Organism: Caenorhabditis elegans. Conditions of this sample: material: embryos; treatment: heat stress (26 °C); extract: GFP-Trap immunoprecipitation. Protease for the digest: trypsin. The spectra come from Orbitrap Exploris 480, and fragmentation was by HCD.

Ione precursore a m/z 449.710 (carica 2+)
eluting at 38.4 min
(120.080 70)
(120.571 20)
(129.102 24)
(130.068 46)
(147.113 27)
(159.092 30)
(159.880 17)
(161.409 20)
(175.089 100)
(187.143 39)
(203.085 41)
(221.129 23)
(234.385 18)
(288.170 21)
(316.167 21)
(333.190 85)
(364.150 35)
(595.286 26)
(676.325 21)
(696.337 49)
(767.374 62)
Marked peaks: 120.08 is Imm-F, 129.10 is y1-H2O, 147.11 is y1, 159.09 is Imm-W, 175.09 is a2, 203.09 is b2, 316.17 is y2-NH3, 333.19 is y2, 364.15 is int(TFD), 595.29 is y4, 696.34 is y5, 767.37 is y6
Best match: MATFDWK (prob. 98%)
Modifications: none | Chemical formula: C42H59N9O11S | Share of listed intensity explained: 72% | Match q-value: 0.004 | Protein: Acyl-coenzyme A oxidase acox-3 (acox-3, Q20992) | Measured neutral mass: 897.405 Da | Residues whose order the peaks leave open: F4-D5